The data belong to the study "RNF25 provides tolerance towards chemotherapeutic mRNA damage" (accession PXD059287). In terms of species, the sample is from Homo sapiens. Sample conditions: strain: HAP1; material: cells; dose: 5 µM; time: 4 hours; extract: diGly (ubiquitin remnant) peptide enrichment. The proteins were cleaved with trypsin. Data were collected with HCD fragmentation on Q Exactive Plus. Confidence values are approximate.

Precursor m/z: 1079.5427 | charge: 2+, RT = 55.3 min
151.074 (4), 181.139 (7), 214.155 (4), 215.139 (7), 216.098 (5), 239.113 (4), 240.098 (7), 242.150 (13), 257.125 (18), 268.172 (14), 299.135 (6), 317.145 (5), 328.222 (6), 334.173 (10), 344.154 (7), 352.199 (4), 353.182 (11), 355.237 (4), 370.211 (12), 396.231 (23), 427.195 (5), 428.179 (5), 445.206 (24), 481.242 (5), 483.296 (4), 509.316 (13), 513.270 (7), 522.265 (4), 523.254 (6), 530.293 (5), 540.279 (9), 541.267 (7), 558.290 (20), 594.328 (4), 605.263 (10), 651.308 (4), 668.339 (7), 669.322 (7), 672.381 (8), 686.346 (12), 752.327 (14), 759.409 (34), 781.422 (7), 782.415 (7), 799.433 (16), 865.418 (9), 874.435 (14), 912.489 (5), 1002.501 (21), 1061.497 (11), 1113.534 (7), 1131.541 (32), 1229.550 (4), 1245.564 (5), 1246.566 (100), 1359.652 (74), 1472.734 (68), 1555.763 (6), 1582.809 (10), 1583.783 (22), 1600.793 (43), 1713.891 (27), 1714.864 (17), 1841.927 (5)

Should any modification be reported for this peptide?
Yes. Modification list: a heavy SILAC label on R18.

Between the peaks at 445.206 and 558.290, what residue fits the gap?
That is a gap of 113.084, so it matches leucine or isoleucine (L/I) (residue mass 113.084).

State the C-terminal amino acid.
Residue: arginine (R).

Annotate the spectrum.
181.139 (y1+ +R[Label:13C(6)]); 268.172 (y2+ +S); 396.231 (y3+ +Q); 509.316 (y4+ +I); 672.381 (y5+ +Y); 759.409 (y6+ +S); 874.435 (y7+ +D); 1002.501 (y8+ +Q); 1131.541 (y9+ +E); 1246.566 (y10+ +D); 1359.652 (y11+ +I); 1472.734 (y12+ +L); 1600.793 (y13+ +Q); 1713.891 (y14+ +L); 1841.927 (y15+ +Q); 317.145 (b3+ +TSQ); 445.206 (b4+ +Q); 558.290 (b5+ +L); 686.346 (b6+ +Q); 799.433 (b7+ +L); 1113.534 (y9-H2O+); 1229.550 (y10-NH3+); 1583.783 (y13-NH3+); 299.135 (b3-H2O+); 427.195 (b4-H2O+); 428.179 (b4-NH3+); 540.279 (b5-H2O+); 541.267 (b5-NH3+); 668.339 (b6-H2O+); 669.322 (b6-NH3+); 781.422 (b7-H2O+); 782.415 (b7-NH3+); 530.293 (a5+); 214.155 (int. QL-CO); 216.098 (int. SQ); 242.150 (int. QL); 257.125 (int. QQ); 344.154 (int. SQQ); 355.237 (int. LQL); 370.211 (int. QQL); 483.296 (int. QLQL)

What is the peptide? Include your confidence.
TSQQLQLIDEQDSYIQSR[Label:13C(6)] - near certain, 99%

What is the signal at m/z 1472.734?
m/z 1472.734 corresponds to y12+, i.e. the last 12 residues (LIDEQDSYIQSR), charge 1+.

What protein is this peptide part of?
Syntaxin-5 (STX5, Q13190), residues 252 to 269.